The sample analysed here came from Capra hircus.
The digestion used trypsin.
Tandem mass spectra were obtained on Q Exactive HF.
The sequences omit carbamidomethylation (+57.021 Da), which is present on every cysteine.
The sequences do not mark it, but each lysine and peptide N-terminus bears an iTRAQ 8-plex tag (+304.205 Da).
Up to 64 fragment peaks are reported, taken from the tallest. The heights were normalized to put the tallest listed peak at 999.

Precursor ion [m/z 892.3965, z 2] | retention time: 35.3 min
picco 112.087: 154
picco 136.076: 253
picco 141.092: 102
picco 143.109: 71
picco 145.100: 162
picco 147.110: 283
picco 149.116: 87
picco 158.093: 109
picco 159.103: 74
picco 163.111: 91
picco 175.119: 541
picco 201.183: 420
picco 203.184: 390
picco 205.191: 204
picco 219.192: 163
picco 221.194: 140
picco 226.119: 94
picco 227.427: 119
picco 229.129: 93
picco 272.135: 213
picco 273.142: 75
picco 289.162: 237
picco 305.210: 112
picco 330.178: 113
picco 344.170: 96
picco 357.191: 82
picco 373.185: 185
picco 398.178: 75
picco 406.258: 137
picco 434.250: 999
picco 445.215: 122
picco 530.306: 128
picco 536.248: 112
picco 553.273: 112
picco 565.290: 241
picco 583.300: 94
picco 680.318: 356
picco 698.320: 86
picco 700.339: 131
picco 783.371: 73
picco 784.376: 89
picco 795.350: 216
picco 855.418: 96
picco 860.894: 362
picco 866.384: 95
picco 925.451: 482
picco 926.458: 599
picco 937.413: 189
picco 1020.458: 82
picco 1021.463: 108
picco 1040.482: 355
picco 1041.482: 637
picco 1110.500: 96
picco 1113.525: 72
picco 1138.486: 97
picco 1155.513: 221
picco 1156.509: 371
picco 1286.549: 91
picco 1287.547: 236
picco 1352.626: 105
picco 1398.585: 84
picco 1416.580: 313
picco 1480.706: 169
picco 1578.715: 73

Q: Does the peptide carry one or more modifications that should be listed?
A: Yes, it is modified: deamidation on N3 and oxidation on M7.

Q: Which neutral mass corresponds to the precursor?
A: 1782.778 Da = 2 × (m/z − 1.00728).

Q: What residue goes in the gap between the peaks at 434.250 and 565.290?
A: Subtraction gives 131.040, which matches the residue mass of methionine (M) (131.040).

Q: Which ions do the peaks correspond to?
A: 434.250 b(1); 175.119 y(1); 925.451 y(8)-CH4SO; 680.318 b(3); 1040.482 y(9)-CH4SO; 136.076 Imm-Y; 565.290 b(2); 289.162 y(2); 795.350 b(4); 272.135 y(2)-NH3; 937.413 b(6); 373.185 y(3)-NH3; 112.087 Imm-R-NH3; 406.258 a(1); 700.339 y(5); 553.273 y(4); 305.210 tag ion; 536.248 y(4)-NH3; 158.093 y(1)-NH3; 866.384 b(5); 1286.549 y(11)-CH4SO; 1020.458 b(7)-CH4SO; 783.371 y(6)-CH4SO

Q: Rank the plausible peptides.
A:
* EMN(deam)DAAM(ox)FYTNR [99%]

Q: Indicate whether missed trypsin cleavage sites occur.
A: Zero.

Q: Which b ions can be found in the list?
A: b1, b2, b3, b4, b5 and b6.

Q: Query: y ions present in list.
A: y1, y2, y4 and y5.